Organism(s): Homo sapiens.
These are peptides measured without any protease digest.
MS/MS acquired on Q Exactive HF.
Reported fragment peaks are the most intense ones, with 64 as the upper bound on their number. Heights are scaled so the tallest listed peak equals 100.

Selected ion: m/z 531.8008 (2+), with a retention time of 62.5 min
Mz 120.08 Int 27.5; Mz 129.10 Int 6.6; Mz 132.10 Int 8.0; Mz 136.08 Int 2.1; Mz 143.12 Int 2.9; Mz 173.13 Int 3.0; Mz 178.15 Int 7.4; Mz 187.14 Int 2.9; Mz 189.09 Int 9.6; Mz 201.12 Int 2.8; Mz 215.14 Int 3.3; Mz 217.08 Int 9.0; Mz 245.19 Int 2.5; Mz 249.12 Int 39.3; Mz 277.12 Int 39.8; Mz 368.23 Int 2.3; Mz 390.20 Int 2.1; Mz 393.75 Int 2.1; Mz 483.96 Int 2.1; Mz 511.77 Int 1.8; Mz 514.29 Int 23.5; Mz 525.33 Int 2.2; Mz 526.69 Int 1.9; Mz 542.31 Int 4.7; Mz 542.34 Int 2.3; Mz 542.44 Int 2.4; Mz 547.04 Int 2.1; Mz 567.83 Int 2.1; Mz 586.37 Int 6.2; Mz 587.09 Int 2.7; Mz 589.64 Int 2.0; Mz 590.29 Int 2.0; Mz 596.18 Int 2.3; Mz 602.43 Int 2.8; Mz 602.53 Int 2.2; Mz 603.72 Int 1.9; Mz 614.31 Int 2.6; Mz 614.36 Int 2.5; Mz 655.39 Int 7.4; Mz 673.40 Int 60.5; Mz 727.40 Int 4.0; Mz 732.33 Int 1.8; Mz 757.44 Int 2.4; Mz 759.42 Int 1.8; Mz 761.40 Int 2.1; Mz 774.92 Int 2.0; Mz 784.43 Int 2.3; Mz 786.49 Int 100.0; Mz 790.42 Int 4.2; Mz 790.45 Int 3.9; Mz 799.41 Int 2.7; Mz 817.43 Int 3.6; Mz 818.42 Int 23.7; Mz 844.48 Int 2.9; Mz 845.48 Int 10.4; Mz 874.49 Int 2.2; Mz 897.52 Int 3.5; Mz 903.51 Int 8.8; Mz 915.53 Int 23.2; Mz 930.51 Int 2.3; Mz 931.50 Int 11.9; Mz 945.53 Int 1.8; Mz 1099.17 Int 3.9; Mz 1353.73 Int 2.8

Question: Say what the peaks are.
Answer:
- 132.10: y1
- 245.19: y2
- 586.37: y5
- 673.40: y6
- 786.49: y7
- 393.75: y7 2+
- 915.53: y8
- 277.12: b2
- 390.20: b3
- 818.42: b7
- 931.50: b8
- 655.39: y6-H2O
- 897.52: y8-H2O
- 249.12: a2
- 790.42: a7
- 903.51: a8
- 173.13: internal-IS-CO
- 201.12: internal-IS
- 120.08: imm F

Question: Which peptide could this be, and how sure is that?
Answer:
1. FEISNRALI - 0.99

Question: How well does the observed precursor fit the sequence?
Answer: The error is +0.1 ppm, given a calculated m/z of 531.8007.

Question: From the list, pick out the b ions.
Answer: b2, b3, b7 and b8.